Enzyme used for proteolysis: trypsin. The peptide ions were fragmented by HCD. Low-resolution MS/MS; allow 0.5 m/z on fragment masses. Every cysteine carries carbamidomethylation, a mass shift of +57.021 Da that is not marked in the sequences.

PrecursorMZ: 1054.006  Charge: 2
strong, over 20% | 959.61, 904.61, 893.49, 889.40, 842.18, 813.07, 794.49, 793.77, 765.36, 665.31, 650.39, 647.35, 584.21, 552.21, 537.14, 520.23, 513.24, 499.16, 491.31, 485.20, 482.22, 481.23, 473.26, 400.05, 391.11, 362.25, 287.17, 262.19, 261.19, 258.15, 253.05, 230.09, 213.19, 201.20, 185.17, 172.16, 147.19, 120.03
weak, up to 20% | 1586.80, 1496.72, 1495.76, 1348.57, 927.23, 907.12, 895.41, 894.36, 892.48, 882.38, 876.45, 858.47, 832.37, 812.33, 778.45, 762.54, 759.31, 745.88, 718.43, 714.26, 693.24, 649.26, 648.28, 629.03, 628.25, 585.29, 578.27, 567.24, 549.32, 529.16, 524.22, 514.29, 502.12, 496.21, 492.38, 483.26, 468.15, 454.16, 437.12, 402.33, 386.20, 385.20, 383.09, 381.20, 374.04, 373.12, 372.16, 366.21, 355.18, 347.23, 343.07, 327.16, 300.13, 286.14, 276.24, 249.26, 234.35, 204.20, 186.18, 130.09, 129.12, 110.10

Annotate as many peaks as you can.
- 147.19: y1 +K
- 276.24: y2 +E
- 347.23: y3 +A
- 537.14: y4 +W(+3.99)
- 650.39: y5 +L
- 765.36: y6 +D
- 893.49: y7 +Q
- 1348.57: y10 +YYE
- 1495.76: y11 +F
- 213.19: b2 +VI
- 327.16: b3 +N
- 499.16: b5 +DG
- 759.31: b7 +LF
- 129.12: y1-18
- 130.09: y1-17
- 258.15: y2-18
- 520.23: y4-17
- 876.45: y7-17
- 481.23: b5-18
- 185.17: a2
- 120.03: imm(F)
- 1496.72: y11 iso1

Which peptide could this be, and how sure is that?
VINDGLFYYEQDLW(+3.99)AEK
Confidence: 90%
Other candidates: none found

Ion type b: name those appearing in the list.
b2, b3, b5 and b7.